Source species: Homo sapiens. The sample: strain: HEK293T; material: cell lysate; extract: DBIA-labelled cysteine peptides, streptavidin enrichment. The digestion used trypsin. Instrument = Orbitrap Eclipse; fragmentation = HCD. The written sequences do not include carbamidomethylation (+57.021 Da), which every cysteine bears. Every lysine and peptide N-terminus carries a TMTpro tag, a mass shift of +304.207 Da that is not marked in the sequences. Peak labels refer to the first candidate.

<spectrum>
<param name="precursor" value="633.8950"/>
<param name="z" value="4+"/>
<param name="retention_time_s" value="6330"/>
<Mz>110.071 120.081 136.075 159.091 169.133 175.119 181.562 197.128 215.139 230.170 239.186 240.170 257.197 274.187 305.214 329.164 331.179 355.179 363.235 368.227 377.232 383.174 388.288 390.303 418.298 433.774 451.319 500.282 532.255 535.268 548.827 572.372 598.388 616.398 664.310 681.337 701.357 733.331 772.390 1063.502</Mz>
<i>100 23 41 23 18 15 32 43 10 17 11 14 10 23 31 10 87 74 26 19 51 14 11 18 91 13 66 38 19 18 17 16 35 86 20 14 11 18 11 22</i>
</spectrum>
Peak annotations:
y1 +K	451.319
b1 +I	418.298
b3 +PT	616.398
b4^2+ +H	377.232
b5^2+ +L	433.774
b3-H2O	598.388
b4-H2O^2+	368.227
b7-H2O^2+	548.827
a1	390.303
H immonium	110.071
F immonium	120.081
whole tag	305.214
Peptide call: IPTHLFTFIQFKK (fairly confident, 90%)
Mods: only the fixed ones
Intensity explained: 45%
Bond coverage: 5 of 12
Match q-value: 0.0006
From protein: RNA-binding protein RO60 (RO60, P10155)